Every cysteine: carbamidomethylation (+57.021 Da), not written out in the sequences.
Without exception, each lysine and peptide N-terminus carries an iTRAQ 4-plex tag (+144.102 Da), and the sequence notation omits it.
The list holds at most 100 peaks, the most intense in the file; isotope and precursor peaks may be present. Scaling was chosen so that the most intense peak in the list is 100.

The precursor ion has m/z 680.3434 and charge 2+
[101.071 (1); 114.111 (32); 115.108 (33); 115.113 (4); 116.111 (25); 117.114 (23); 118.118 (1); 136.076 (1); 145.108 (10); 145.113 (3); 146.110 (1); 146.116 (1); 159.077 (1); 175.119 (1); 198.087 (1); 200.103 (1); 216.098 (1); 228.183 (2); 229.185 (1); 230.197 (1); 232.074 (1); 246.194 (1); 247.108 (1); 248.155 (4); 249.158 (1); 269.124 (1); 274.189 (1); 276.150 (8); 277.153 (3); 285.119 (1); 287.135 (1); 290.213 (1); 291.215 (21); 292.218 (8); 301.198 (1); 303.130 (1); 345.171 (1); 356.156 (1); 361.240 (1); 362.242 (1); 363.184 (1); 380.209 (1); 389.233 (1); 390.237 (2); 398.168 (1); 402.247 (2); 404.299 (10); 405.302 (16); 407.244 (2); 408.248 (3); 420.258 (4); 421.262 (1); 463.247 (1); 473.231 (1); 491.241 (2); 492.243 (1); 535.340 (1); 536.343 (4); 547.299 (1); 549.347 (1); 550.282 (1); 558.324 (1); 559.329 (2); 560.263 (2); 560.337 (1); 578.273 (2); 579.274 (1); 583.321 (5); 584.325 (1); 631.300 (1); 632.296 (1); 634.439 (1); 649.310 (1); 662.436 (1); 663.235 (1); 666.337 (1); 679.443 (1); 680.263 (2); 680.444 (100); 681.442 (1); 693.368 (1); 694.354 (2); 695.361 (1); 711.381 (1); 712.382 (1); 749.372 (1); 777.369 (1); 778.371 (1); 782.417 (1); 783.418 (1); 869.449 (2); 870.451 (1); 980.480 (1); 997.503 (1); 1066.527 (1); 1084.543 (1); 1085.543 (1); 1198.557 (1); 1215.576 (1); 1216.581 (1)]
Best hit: MSQSAQYEK
Confidence: 99%
Intensity explained: 58%
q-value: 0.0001
Precursor neutral mass: 1358.672 Da
Order taken from the database: none
Labelled peaks:
115.108 → reporter ion
114.111 → reporter ion
116.111 → reporter ion
117.114 → reporter ion
291.215 → y1
145.108 → tag ion
292.218 → y1 M+1
276.150 → b1
583.321 → y3
248.155 → a1
115.113 → reporter ion
420.258 → y2
277.153 → b1 M+1
491.241 → b3
402.247 → y2-H2O
869.449 → y6
578.273 → b4
694.354 → y4-NH3
560.263 → b4-H2O
118.118 → reporter ion M+1
777.369 → b6
782.417 → y5
631.300 → b5-H2O
649.310 → b5
711.381 → y4
146.110 → tag ion M+1
249.158 → a1 M+1
463.247 → a3
1084.543 → y8
216.098 → SQ internal
363.184 → b2
584.325 → y3 M+1
693.368 → y4-H2O
287.135 → QSA internal
136.076 → immonium Y
101.071 → immonium Q
980.480 → y7-NH3
473.231 → b3-H2O
550.282 → a4
200.103 → AQ internal
870.451 → y6 M+1
1085.543 → y8 M+1
303.130 → SQS internal
421.262 → y2 M+1
285.119 → SQS-H2O internal
695.361 → y4-NH3 M+1
783.418 → y5 M+1
749.372 → a6
159.077 → SA internal
269.124 → QSA-H2O internal
345.171 → b2-H2O
997.503 → y7
274.189 → y1-NH3
778.371 → b6 M+1
1066.527 → y8-H2O
492.243 → b3 M+1
198.087 → SQ-H2O internal
579.274 → b4 M+1
712.382 → y4 M+1

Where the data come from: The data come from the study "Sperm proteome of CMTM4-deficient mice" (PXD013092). Taxon: Mus musculus. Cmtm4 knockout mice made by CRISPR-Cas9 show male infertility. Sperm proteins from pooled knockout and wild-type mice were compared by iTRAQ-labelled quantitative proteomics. Conditions of this sample: material: sperm; itraq mix: Cmtm4 knockout and wild type. Peptides were produced with trypsin as the protease. The instrument in this experiment was Q Exactive.